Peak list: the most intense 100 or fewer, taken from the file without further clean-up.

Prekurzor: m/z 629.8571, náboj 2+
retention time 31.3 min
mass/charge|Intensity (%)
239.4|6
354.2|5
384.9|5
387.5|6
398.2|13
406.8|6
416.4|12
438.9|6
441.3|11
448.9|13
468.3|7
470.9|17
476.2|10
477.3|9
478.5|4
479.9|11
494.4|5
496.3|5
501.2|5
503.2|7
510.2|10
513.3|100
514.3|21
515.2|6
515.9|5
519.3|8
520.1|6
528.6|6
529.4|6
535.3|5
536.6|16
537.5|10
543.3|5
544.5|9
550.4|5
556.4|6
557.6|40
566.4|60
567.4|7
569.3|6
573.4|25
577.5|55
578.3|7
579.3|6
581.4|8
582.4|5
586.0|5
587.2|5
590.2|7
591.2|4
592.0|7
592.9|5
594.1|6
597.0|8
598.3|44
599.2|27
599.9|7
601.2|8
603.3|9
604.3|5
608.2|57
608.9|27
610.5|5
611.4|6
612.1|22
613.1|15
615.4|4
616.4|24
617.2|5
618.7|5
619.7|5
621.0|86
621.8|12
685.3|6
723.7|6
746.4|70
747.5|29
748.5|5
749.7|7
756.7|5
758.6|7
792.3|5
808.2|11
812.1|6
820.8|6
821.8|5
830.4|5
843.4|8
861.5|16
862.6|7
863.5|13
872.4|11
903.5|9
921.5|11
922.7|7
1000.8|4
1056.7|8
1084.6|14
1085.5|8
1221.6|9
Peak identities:
* 746.4 = y6
* 861.5 = y7
* 398.2 = b4
* 513.3 = b5
* 921.5 = b9
* 1084.6 = b10
* 519.3 = y4-NH3
* 615.4 = y5-H2O
* 843.4 = y7-H2O
* 496.3 = b5-NH3
* 903.5 = b9-H2O
* 621.0 = precursor-H2O²⁺
* 514.3 = b5+i
* 747.5 = y6+i
* 862.6 = y7+i
* 922.7 = b9+i
* 1085.5 = b10+i
Peptide: AAVRDIPPTYR (prob. 75%) / AAVRDLPPTYR (prob. 20%)
Observed mass: 1257.700 Da

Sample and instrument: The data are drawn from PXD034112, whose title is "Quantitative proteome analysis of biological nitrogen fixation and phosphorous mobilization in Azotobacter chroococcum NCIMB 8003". Recorded for this sample: organism: Azotobacter chroococcum; strain: NCIMB 8003; material: cells. Digestion enzyme: trypsin. The measurements used Orbitrap Fusion as the mass spectrometer and CID for fragmentation. The fragment scans are low resolution (about ±0.5 m/z).